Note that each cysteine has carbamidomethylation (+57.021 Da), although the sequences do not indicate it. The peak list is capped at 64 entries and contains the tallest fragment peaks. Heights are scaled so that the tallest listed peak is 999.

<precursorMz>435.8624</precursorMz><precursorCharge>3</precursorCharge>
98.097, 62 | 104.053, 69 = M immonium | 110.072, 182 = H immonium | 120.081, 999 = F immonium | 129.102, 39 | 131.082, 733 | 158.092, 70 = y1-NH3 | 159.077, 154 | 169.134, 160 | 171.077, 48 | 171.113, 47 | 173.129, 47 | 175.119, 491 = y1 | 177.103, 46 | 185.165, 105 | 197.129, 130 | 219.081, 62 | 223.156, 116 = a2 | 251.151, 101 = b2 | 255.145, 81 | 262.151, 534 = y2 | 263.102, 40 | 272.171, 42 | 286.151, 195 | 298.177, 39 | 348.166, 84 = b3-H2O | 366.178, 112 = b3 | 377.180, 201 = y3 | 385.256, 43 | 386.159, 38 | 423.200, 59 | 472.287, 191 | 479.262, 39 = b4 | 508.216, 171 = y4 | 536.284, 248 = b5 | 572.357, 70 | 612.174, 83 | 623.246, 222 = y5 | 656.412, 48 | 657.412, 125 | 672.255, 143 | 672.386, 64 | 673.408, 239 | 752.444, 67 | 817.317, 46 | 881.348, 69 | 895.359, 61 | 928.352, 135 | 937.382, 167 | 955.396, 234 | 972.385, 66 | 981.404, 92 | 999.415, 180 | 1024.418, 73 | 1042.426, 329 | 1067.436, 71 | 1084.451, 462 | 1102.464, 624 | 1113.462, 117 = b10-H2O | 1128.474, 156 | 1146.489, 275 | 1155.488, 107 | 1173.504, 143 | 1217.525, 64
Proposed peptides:
1. HIDLGFDMDSR [0.90]
Calculated monoisotopic mass: 1304.5819 Da
Backbone bonds with an ion: 9 of 10
Measured neutral mass: 1304.565 Da
Residues whose order the peaks leave open: H1-I2

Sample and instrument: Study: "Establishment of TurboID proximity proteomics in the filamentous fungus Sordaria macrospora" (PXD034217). The material is from Sordaria macrospora. Experimental condition: material: mycelium; medium: Sordaria Westergaard's medium with 50 nM biotin and 40 mg/L arginine; time: 4 days growth; treatment: biotin boost 10 µM, 30 min; extract: biotin affinity purification (Strep-Tactin). Enzyme used for proteolysis: trypsin. Instrument for these spectra: Q Exactive HF. Multiply charged fragments may be listed at their singly charged m/z, since the data were charge-deconvoluted.